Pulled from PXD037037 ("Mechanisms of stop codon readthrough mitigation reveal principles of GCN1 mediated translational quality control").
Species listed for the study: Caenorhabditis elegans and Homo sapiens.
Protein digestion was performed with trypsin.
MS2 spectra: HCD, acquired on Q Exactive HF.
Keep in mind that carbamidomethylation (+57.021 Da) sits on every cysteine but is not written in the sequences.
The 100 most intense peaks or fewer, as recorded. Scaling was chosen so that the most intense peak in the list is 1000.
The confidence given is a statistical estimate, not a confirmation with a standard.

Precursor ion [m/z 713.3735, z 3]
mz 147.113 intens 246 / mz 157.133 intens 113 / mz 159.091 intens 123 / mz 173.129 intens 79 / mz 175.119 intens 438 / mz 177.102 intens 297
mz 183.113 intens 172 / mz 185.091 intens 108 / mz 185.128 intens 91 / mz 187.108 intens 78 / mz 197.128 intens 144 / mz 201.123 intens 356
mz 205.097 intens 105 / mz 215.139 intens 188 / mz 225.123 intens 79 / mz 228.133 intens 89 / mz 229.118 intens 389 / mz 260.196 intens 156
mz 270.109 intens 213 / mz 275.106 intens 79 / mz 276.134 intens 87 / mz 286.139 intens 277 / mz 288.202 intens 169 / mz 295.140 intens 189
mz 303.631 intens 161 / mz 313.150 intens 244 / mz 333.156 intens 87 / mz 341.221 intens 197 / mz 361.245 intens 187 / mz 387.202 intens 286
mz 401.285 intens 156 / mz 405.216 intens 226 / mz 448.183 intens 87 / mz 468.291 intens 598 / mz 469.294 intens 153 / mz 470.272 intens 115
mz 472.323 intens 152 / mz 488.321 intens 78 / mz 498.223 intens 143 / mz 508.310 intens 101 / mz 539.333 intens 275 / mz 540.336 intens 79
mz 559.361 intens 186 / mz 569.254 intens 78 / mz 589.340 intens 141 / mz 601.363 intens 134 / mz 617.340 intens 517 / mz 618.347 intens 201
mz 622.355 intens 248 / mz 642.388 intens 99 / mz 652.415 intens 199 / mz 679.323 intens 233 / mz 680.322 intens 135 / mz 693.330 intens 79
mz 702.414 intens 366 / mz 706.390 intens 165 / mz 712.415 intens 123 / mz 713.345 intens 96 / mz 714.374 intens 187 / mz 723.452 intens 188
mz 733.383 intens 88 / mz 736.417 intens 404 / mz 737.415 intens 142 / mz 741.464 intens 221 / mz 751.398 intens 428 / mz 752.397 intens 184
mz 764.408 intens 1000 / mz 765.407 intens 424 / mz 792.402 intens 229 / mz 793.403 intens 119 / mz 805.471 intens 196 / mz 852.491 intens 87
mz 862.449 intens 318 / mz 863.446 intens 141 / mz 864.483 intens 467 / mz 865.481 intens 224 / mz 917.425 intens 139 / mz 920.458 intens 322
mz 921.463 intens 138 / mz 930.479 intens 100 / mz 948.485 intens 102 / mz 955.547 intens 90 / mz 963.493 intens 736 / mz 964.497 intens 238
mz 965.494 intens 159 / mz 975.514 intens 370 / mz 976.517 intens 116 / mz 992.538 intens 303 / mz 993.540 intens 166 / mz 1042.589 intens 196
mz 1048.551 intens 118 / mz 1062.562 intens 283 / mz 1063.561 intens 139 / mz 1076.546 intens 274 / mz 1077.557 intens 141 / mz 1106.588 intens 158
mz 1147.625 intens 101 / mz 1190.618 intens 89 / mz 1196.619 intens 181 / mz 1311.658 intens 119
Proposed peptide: REALFFPSQVTCTEALLR (0.99)
Calculated monoisotopic mass: 2137.0990 Da
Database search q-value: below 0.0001
Source protein: Mitochondrial cardiolipin hydrolase (PLD6, Q8N2A8)
Taxon: Homo sapiens
Order not fixed by the main ion series: R1-L4, P7-S8
Ions assigned:
m/z 175.119: y1
m/z 288.202: y2
m/z 295.140: int(PSQ-18)
m/z 313.150: int(PSQ)
m/z 401.285: y3
m/z 470.272: b4
m/z 472.323: y4
m/z 601.363: y5
m/z 617.340: b5
m/z 618.347: b5 M+1
m/z 702.414: y6
m/z 736.417: a6
m/z 737.415: a6 M+1
m/z 764.408: b6
m/z 765.407: b6 M+1
m/z 862.449: y7
m/z 863.446: y7 M+1
m/z 930.479: b8-18
m/z 948.485: b8
m/z 963.493: y8
m/z 964.497: y8 M+1
m/z 965.494: y8 M+2
m/z 1048.551: a9
m/z 1062.562: y9
m/z 1063.561: y9 M+1
m/z 1076.546: b9
m/z 1077.557: b9 M+1
m/z 1190.618: y10
Probable co-eluting peptide: VQHQDALQISDVVM[+15.9949]ASLLR, 3+, precursor 713.71. Ions: b2 228.133, y4 488.321, y6 706.390, b7 792.402, b8 920.458, y10 1106.588